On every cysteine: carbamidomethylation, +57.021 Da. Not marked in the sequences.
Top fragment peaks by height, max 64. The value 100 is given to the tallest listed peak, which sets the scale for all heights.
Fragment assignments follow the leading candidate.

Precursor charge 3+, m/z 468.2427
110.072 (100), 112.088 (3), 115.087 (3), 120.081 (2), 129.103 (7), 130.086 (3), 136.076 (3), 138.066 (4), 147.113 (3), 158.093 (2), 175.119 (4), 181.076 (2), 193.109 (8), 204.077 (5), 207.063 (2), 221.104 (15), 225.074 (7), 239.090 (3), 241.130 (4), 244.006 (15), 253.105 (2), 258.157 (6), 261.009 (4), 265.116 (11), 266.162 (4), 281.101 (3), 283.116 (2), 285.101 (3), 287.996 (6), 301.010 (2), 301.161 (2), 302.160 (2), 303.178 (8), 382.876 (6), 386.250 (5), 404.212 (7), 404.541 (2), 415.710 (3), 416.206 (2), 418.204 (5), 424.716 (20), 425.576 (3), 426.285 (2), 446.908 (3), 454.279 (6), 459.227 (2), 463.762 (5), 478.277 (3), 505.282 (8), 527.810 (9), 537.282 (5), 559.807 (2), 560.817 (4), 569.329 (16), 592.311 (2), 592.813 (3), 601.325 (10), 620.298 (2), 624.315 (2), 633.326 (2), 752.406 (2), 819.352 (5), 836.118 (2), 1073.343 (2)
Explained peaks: {"110.072": "Imm-H", "112.088": "Imm-R-NH3", "129.103": "y(1)-H2O", "130.086": "y(1)-NH3", "147.113": "y(1)", "221.104": "b(4)²⁺", "285.101": "b(2)", "386.250": "y(3)-CH4SO", "446.908": "precursor-CH4SO³⁺", "527.810": "y(9)-CH4SO²⁺", "559.807": "y(9)²⁺", "601.325": "y(10)-CH4SO²⁺", "620.298": "b(10)-NH3²⁺", "624.315": "y(10)-H2O²⁺", "633.326": "y(10)²⁺"}
What it could be:
  HM[Oxidation]VGNRIEM[Oxidation]RK (0.90)
Modifications: oxidation on M2 and oxidation on M9
Elemental formula: C56H99N21O17S2
Theoretical neutral mass: 1401.6969 Da
Precursor error: +6.7 ppm
Intensity explained: 42%
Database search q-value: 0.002
From protein: Alginate export domain-containing protein (NITMOv2_4425, A0A0K2GIM6)
Position in protein: 344-354

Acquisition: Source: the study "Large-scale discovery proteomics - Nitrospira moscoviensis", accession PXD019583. Species: Nitrospira moscoviensis. Experimental condition: strain: M-1; genome: NZ_CP011801.1; material: cells; medium: NOB mineral salts medium with nitrite; setting: membrane bioreactor, steady state; extract: membrane protein fraction (DDM solubilised). Peptides were produced with trypsin as the protease. The mass spectrometer used for acquisition was Q Exactive.